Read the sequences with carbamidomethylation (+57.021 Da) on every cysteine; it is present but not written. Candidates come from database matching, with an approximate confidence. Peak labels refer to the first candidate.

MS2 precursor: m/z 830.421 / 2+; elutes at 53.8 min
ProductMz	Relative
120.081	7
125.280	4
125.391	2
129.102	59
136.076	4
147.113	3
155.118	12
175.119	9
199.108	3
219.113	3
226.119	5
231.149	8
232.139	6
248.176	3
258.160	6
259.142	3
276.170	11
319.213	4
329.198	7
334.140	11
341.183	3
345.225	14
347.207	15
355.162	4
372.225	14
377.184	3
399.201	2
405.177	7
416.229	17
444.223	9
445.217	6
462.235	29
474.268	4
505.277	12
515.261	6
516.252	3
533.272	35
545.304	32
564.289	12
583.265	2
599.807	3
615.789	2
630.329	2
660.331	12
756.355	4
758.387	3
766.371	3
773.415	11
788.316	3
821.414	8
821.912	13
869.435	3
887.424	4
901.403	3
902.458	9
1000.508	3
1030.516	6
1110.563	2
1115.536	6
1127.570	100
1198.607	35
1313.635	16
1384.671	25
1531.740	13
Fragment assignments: 120.081: imm F; 175.119: y1; 219.113: internal FA; 226.119: internal PQ; 232.139: y2; 248.176: a2; 258.160: b2-H2O; 259.142: b2-NH3; 276.170: b2; 319.213: a3; 329.198: b3-H2O; 334.140: internal FAD; 345.225: y3; 347.207: b3; 355.162: internal PQE; 405.177: internal FADA; 462.235: b4; 474.268: y4; 505.277: a5; 515.261: b5-H2O; 533.272: b5; 545.304: y5; 564.289: y10++; 599.807: y11++; 630.329: b6; 660.331: y6; 758.387: b7; 766.371: y14++; 773.415: y7; 821.414: p-H2O++; 821.912: p-NH3++; 887.424: b8; 902.458: y8; 1000.508: b9; 1030.516: y9; 1115.536: b10; 1127.570: y10; 1198.607: y11; 1313.635: y12; 1384.671: y13; 1531.740: y14
Top hit: KFADAPQEIDAELGR - 99%
Molecular formula: C72H114N20O25
Monoisotopic mass: 1658.8264 Da
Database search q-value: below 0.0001
From protein: Ribosomal protein L3 (Esi_0110_0046, D7FHR5)
Position in protein: 169-183
Precursor neutral mass: 1658.827 Da
Residues whose order the peaks leave open: none

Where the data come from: Sampled organism(s): Ectocarpus siliculosus. Sample conditions: strain: Ec32; material: histones from isolated nuclei; extract: acid-extracted histones, SDS-PAGE gel band, protease digest. Proteolysis was carried out with trypsin. Which instrument and fragmentation? Q Exactive HF-X and HCD.